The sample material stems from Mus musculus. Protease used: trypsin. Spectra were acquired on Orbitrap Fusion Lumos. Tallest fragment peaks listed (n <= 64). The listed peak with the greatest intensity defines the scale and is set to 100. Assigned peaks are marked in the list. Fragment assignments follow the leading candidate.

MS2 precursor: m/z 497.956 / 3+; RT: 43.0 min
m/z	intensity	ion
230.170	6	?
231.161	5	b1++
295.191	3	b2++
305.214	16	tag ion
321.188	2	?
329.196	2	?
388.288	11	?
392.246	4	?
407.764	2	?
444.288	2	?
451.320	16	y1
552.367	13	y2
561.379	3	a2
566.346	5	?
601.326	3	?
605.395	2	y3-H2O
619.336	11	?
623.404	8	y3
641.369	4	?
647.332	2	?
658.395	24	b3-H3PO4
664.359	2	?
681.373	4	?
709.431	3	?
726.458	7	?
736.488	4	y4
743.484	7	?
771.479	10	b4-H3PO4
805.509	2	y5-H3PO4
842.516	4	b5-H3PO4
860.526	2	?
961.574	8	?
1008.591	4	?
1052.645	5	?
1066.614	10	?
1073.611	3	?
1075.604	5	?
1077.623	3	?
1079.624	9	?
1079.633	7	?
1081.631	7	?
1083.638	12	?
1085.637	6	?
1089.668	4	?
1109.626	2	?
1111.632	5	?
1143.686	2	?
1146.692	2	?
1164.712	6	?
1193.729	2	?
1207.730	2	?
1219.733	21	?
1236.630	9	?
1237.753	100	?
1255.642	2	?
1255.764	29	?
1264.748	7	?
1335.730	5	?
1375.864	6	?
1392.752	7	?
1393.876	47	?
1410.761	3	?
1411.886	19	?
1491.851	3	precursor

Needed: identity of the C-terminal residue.
K, lysine.

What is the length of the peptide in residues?
7 residues.

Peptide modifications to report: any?
Yes; a TMTpro tag on the N-terminus, phosphorylation on S3 and a TMTpro tag on K7.

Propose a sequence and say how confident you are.
1) [+304.2071]-RQS[+79.9663]LATK[+304.2071]: 99%

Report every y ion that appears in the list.
y1, y2, y3 and y4.

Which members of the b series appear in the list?
b1 and b2.

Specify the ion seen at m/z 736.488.
The peak at m/z 736.488 comes from y4, that is, the last 4 residues (LATK), charge 1+.